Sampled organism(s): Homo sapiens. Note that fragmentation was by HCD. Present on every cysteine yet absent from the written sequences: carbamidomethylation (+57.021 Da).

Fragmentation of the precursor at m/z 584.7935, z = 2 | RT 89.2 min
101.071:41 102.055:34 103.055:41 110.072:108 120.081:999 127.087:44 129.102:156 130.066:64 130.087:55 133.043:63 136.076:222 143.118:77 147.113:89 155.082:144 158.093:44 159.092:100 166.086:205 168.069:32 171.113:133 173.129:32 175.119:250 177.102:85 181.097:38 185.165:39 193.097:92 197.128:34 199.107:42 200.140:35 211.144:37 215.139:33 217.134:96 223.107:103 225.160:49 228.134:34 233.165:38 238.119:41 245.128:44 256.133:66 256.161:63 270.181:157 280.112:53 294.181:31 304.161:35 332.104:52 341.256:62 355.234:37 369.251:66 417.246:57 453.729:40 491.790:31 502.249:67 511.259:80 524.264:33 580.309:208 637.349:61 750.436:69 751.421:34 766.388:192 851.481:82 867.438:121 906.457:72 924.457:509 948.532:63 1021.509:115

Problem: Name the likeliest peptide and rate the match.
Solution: FPGTWYLER
Match confidence: 99%
Alternatives: none

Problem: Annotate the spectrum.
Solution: imm(E) (102.055), imm(F) (120.081), int. PG-CO (127.087), imm(Y) (136.076), int. PG (155.082), y1-NH3 (158.093), imm(W) (159.092), y1 (175.119), a2 (217.134), b2 (245.128), y2 (304.161), y3 (417.246), y7-H2O++ (453.729), y8-H2O++ (502.249), y8++ (511.259), y4 (580.309), y5 (766.388), y6 (867.438), y7 (924.457), y8 (1021.509)

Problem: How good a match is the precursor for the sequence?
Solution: The expected m/z is 584.7929, making the error +1.0 ppm.

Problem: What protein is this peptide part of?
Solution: Hydroxymethylglutaryl-CoA synthase, mitochondrial (HMGCS2, P54868), residues 486 to 494.

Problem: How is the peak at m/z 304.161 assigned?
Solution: The peak at m/z 304.161 comes from y2, that is, the last 2 residues (ER), charge 1+.